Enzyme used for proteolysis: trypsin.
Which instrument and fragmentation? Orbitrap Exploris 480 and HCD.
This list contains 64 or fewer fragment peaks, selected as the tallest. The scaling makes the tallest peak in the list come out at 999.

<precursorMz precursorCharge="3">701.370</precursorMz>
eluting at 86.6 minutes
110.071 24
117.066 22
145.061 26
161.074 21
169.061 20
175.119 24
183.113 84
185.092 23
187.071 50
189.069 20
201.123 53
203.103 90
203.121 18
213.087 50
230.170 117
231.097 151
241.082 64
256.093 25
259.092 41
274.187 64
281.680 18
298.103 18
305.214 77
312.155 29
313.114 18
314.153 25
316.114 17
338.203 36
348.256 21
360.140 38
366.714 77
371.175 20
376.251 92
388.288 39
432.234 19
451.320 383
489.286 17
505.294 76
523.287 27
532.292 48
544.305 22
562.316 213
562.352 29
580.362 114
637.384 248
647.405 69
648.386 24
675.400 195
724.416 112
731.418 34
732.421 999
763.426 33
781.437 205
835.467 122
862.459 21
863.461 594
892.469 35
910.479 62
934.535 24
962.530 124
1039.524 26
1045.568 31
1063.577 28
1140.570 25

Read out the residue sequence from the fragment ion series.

Precursor (3+) at m/z 701.370: neutral mass 2101.088 Da.

y ladder, starting at 19.018 for water plus a proton, read from the C-terminus:
y1 451.320: +432.302 = K(+304.21)
y2 580.362: +129.042 = E
y3 637.384: +57.022 = G
y4 724.416: +87.032 = S
y5 781.437: +57.021 = G
y6 910.479: +129.042 = E
y7 1039.524: +129.045 = E
y8 1140.570: +101.046 = T
Difference between MH+ and the last y ion: 961.53 = a gap of unknown composition

Reading from the N-terminal end, the b series starts at a proton (1.007):
b1 376.251: +375.244 = A with the terminal +304.21
b2 505.294: +129.043 = E
b3 562.316: +57.022 = G
b4 675.400: +113.084 = L/I
b5 732.421: +57.021 = G
b6 863.461: +131.040 = M
b7 962.530: +99.069 = V
b8 1063.577: +101.047 = T

The matched sequence, [TMTpro]-AEGLGMVTEEGSGEK[TMTpro], has a theoretical mass of 2101.086 Da. The steps do not tell L from I, so the letters chosen there are not shown by the ladders.

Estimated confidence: 99%
Peak annotations:
mz,ion
117.066,GS-CO internal
145.061,GS internal
161.074,GM-CO internal
169.061,EG-H2O internal
183.113,VT-H2O internal
187.071,EG internal
189.069,GM internal
201.123,VT internal
203.103,TE-CO internal
213.087,TE-H2O internal
231.097,TE internal
241.082,EE-H2O internal
259.092,EE internal
281.680,y2-H2O++
298.103,EEG-H2O internal
305.214,cleaved tag
316.114,EEG internal
348.256,a1
360.140,TEE internal
376.251,b1
451.320,y1
505.294,b2
544.305,b3-H2O
562.316,b3
562.352,y2-H2O
580.362,y2
637.384,y3
647.405,a4
675.400,b4
724.416,y4
732.421,b5
763.426,y5-H2O
781.437,y5
835.467,a6
863.461,b6
892.469,y6-H2O
910.479,y6
934.535,a7
962.530,b7
1039.524,y7
1045.568,b8-H2O
1063.577,b8
1140.570,y8